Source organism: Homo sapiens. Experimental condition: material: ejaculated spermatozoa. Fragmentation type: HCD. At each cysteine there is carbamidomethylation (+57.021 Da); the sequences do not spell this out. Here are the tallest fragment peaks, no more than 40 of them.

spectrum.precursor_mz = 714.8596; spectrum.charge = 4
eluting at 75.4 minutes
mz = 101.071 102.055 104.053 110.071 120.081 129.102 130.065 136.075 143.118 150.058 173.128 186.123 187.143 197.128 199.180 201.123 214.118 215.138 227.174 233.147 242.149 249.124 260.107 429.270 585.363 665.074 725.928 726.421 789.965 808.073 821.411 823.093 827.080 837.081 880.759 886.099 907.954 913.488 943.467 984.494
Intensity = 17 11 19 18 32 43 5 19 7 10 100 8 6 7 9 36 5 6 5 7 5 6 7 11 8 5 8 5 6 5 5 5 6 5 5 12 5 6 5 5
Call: TVFSHGSQKATDIMDAMLRKLYNVM
Confidence in the match: about even
Alternative assignments: none
Matched peaks:
101.071 → immonium Q
104.053 → immonium M
110.071 → immonium H
120.081 → immonium F
136.075 → immonium Y
150.058 → y1
173.128 → a2
186.123 → int NV-CO
201.123 → b2
214.118 → int NV
249.124 → y2
808.073 → y21^3
837.081 → y22^3
886.099 → y23^3